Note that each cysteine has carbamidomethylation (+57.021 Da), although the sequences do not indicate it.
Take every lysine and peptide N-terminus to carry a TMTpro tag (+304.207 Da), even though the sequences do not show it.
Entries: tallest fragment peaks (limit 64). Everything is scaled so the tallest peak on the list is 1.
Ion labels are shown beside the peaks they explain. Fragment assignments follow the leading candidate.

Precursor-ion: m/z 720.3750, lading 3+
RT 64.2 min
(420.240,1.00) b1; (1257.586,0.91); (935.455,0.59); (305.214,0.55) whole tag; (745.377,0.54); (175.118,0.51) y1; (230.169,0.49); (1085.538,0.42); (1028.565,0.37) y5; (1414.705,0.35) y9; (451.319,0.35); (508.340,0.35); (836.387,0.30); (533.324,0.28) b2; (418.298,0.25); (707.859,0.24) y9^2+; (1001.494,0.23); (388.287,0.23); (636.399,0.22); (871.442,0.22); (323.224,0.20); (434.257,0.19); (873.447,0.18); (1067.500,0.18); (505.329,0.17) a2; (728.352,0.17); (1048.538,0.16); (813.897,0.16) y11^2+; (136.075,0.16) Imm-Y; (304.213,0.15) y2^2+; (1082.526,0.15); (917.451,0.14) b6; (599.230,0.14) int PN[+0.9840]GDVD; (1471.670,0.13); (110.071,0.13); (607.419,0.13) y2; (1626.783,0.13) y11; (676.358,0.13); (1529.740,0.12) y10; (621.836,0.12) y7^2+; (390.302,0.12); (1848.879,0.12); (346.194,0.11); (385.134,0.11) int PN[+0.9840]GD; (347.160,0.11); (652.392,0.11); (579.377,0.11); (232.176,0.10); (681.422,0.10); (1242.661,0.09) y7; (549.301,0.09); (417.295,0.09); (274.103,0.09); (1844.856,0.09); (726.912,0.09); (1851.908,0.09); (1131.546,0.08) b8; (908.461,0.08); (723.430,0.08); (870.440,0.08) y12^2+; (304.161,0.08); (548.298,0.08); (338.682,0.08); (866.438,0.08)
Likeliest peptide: DLPN[+0.9840]GDVDEYEKR [0.99]
Formula: C81[13C]14H149N19[15N]4O33
Theoretical neutral mass: 2158.1039 Da
Mass error: -0.3 ppm
Bonds covered: 8 of 12
Protein: ATP-dependent RNA helicase DDX50 (Ddx50, Q99MJ9)
Species: Mus musculus
Measured neutral mass: 2158.103 Da
Order taken from the database: G5-D6, V7-D8, E9-E11

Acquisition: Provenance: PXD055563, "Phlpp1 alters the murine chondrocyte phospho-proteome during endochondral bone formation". Taxonomy: Mus musculus. Digestion protease: trypsin. What were the spectra measured on? Orbitrap Fusion Lumos.